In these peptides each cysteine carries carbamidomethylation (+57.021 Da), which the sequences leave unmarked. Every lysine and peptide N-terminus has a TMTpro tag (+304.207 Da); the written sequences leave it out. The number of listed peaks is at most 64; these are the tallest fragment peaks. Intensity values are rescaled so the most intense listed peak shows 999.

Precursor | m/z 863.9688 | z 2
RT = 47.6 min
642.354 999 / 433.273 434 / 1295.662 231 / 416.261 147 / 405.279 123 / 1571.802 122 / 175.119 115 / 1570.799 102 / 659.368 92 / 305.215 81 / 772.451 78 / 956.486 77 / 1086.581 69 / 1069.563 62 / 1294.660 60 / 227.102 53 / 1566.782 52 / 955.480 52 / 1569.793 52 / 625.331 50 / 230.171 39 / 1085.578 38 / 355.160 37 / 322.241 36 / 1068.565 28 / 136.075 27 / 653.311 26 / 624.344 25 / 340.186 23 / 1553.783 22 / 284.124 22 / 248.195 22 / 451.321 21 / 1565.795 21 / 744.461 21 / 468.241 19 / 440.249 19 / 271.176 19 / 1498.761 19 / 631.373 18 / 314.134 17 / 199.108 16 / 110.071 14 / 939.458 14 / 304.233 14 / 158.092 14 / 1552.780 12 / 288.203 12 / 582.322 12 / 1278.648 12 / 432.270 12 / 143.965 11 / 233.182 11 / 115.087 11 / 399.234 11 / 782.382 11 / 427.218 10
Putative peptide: QPELPTDPEGALR (prob. 99%)
Modifications: only the fixed ones | Theoretical neutral mass: 1725.9222 Da | Backbone bonds with an ion: 7 of 12 | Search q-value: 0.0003 | From protein: Protein phosphatase 1F (PPM1F, P49593)
Fragment ions:
158.092	y1-NH3+
175.119	y1+
199.108	internal-PT
227.102	internal-PE
271.176	y2-NH3+
284.124	internal-PEG
288.203	y2+
305.215	whole tag
314.134	internal-PTD
340.186	internal-PEL
355.160	internal-PEGA
399.234	y4-NH3+
405.279	a1+
416.261	y4+
427.218	internal-LPTD
433.273	b1+
468.241	internal-PEGAL
624.344	y6-H2O+
625.331	y6-NH3+
631.373	a3+
642.354	y6+
653.311	internal-PELPTD
659.368	b3+
744.461	a4+
772.451	b4+
955.480	y9+
1068.565	y10+
1085.578	b7+
1294.660	y12+

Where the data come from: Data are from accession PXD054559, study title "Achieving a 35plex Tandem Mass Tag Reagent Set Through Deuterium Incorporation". The sample was sourced from Homo sapiens. Cell lysis in 8 M urea/EPPS, reduction (TCEP), alkylation (iodoacetamide), chloroform-methanol precipitation, Lys-C/trypsin digestion, TMTpro/TMTproD labelling with bridge channel, pooling, Sep-Pak desalting; Orbitrap Exploris 480 / Eclipse LC-MS/MS. Conditions of this sample: material: cells. Digested with trypsin. Precursors were fragmented using HCD.